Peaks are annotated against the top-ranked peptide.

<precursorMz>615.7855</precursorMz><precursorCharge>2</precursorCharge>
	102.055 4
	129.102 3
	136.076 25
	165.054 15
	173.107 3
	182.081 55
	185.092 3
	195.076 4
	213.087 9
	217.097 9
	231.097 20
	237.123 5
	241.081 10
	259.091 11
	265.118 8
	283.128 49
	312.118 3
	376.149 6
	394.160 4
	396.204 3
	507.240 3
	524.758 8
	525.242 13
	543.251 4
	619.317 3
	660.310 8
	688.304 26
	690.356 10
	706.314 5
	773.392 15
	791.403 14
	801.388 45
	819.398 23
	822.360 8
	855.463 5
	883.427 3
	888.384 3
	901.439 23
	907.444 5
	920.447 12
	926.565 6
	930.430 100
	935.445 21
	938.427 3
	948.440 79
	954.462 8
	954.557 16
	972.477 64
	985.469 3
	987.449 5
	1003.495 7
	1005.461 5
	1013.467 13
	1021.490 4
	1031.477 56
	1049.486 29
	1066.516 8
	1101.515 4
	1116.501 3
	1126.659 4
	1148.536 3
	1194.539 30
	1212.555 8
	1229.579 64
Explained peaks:
182.081: y1 +Y
283.128: y2 +T
901.439: y7
972.477: y8 +A
1101.515: y9 +E
259.091: b2 +EE
543.251: b5 +AGR
706.314: b6 +Y
819.398: b7 +L
948.440: b8 +E
1049.486: b9 +T
525.242: b9++
265.118: y2-H2O
394.160: y3-H2O
507.240: y4-H2O
883.427: y7-H2O
954.462: y8-H2O
241.081: b2-H2O
312.118: b3-H2O
688.304: b6-H2O
801.388: b7-H2O
930.430: b8-H2O
1031.477: b9-H2O
102.055: a1
231.097: a2
791.403: a7
920.447: a8
1021.490: a9
136.076: immonium Y
Interpretation: EEAGRYLETY
Reliability: 99%
Modified residues: none
Molecular formula: C54H79N13O20
Calculated monoisotopic mass: 1229.5564 Da
Share of listed intensity explained: 69%
Protein match: DNA excision repair protein ERCC-1 (ERCC1, P07992)
Protein's organism: Homo sapiens
Order taken from the database: G4-R5

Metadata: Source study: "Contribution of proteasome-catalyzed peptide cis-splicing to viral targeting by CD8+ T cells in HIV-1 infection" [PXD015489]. The specimen is from Homo sapiens. Conditions of this sample: strain: C8166; material: T cell line cells; treatment: HIV-1 IIIB infection; extract: HLA class I-bound peptides (W6/32 immunoprecipitation). Peptides analyzed as is, no protease digest. Data acquired on Orbitrap Fusion Lumos.